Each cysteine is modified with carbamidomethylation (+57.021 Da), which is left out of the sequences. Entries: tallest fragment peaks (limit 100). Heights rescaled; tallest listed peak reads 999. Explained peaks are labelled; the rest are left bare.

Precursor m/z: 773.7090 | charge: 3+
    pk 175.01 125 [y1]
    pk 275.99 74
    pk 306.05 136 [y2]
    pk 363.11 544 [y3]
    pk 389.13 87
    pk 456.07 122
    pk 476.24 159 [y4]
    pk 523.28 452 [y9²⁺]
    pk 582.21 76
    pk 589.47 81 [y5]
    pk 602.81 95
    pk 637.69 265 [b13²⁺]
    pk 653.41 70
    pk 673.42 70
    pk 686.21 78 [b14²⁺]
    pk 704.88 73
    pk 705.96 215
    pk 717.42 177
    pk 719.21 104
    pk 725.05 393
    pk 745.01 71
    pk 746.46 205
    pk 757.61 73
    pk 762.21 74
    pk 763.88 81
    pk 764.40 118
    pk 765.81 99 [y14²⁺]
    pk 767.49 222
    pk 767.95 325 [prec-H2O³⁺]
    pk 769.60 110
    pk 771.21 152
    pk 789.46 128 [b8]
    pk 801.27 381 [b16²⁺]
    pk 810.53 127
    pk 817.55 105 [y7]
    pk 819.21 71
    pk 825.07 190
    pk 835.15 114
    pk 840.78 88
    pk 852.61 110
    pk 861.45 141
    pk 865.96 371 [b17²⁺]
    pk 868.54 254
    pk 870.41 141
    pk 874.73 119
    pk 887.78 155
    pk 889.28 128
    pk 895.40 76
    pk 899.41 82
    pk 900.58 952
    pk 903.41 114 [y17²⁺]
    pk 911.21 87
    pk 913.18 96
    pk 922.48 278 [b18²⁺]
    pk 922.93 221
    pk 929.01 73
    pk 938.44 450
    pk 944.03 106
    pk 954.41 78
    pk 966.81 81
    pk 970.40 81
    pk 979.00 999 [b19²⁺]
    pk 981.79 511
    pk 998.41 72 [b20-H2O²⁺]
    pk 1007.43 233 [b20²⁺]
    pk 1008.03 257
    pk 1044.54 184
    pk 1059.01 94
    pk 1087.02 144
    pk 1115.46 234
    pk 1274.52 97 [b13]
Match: TLADLGMSGEDIAPMVEILGMR
Chance of being right: 0.90
PTMs: none
Precursor mass error: -11.6 ppm
Cleavages seen: 11 of 21
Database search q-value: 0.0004
Protein: Electron transfer flavoprotein subunit beta (dsmv_1912, S7VBR3)
Protein positions: 204-225
Protein's organism: Desulfococcus multivorans
Neutral mass: 2318.105 Da

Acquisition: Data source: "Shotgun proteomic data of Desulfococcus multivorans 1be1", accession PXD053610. The sample was taken from Desulfococcus multivorans DSM 2059. The digest was prepared with trypsin. MS used: Bruker Daltonics amaZon series. Fragment m/z values are accurate only to about 0.5.